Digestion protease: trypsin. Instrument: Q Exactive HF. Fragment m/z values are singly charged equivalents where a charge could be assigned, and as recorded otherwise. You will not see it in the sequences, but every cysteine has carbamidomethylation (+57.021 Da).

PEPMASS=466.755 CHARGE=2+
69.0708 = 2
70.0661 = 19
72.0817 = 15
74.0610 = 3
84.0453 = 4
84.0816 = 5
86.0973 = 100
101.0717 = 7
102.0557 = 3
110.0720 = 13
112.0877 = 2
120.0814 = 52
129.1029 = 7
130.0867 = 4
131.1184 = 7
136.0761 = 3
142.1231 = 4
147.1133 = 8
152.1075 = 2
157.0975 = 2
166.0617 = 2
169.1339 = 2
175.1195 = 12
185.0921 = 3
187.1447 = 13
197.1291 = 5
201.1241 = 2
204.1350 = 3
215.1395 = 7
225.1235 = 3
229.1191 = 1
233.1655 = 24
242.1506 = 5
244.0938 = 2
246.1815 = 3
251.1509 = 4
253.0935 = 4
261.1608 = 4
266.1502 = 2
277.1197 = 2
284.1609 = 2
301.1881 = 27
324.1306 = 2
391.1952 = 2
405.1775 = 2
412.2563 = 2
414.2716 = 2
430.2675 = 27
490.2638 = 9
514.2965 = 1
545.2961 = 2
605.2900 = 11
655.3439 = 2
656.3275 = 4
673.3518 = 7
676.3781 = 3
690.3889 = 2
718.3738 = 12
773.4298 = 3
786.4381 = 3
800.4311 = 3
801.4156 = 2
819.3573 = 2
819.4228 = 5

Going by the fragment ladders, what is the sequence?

The uncharged mass of the precursor at m/z 466.755 (2+) is 931.495 Da.

y series, read from the C-terminus, starting from water plus a proton (19.018):
y1 175.1195: +156.1017 = R
y3 391.1952: +216.0757 = a gap (could be D + T, or E + S, in either order)
y4 490.2638: +99.0686 = V
y5 605.2900: +115.0262 = D
y6 718.3738: +113.0838 = L/I
y7 819.4228: +101.0490 = T
How far from the last y ion to MH+? 113.08 = L/I

These steps get as far as LTLDV{216.0757}R, leaving the gaps open. Each L may be isoleucine.

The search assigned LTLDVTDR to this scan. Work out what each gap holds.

TD accounts for the 216.0757 gap (calc. 216.075).
The peptide's calculated mass is 931.497 Da.

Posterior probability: 0.99
Interpreted peaks: 175.12 y1; 391.20 y3; 490.26 y4; 605.29 y5; 718.37 y6; 819.42 y7; 215.14 b2; 801.42 y7-H2O; 197.13 b2-H2O; 187.14 a2; 72.08 immonium V; 74.06 immonium T; 86.10 immonium L/I; 112.09 immonium R-NH3